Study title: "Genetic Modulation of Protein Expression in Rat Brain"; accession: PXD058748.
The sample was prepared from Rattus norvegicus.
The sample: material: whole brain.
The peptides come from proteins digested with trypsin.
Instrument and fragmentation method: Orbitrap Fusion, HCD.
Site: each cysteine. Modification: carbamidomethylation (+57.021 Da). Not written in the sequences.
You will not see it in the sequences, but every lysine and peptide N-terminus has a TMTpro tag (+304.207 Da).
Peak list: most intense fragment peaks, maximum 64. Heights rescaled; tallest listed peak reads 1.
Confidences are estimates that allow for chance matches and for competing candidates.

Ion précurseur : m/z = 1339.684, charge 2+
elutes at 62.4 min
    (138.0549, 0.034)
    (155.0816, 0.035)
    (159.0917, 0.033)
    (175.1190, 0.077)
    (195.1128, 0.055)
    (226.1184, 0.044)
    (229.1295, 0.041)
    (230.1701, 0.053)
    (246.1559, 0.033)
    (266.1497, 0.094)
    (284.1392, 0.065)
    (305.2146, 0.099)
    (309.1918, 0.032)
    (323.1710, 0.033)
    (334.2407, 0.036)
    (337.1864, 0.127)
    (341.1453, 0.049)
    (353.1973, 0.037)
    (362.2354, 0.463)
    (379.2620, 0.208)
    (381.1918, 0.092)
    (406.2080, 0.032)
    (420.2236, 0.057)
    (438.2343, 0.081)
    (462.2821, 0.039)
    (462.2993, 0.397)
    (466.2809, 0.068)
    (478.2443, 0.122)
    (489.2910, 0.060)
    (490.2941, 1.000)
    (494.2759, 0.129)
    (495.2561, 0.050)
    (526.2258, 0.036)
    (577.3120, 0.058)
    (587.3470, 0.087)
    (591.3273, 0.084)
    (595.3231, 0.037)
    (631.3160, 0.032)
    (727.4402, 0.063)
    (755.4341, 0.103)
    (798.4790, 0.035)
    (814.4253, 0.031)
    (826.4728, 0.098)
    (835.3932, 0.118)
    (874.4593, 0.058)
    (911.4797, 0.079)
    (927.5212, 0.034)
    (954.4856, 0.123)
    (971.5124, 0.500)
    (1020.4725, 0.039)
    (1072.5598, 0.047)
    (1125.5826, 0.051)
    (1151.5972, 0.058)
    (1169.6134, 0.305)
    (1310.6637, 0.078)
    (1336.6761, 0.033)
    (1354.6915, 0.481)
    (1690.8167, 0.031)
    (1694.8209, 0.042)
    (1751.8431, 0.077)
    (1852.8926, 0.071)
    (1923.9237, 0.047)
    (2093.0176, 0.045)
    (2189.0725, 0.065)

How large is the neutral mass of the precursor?
It comes to 2677.353 Da, via (m/z − 1.00728) × 2.

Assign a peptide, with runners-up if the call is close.
GQPPAATGPGADGQPTPPWITMAR
Confidence: very strong

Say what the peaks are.
490.29 b(2)+, 971.51 y(8)+, 1354.69 y(12)+, 362.24 b(1)+, 462.30 a(2)+, 1169.61 y(10)+, 494.28 internal PPWI, 337.19 internal PPAA, 954.49 y(8)-NH3+, 478.24 y(4)+, 755.43 b(5)+, 305.21 whole tag, 826.47 b(6)+, 266.15 internal PPA, 381.19 internal PPW, 587.35 b(3)+, 591.33 y(5)+, 438.23 internal PPAAT, 175.12 y(1)+, 1751.84 y(17)+, 1852.89 y(18)+, 2189.07 y(22)+, 284.14 internal PW, 727.44 a(5)+, 1151.60 y(10)-H2O+, 874.46 y(7)+, 195.11 internal PP, 495.26 internal PPAATG, 341.15 internal PGAD, 1923.92 y(19)+, 1072.56 y(9)+, 226.12 internal QP, 1694.82 y(16)+, 229.13 y(2)-NH3+, 595.32 internal PPWIT, 526.23 internal PGADGQ, 334.24 a(1)+, 798.48 a(6)+, 155.08 internal GP, 927.52 b(7)+, 1336.68 y(12)-H2O+, 246.16 y(2)+, 159.09 imm. W, 323.17 internal QPP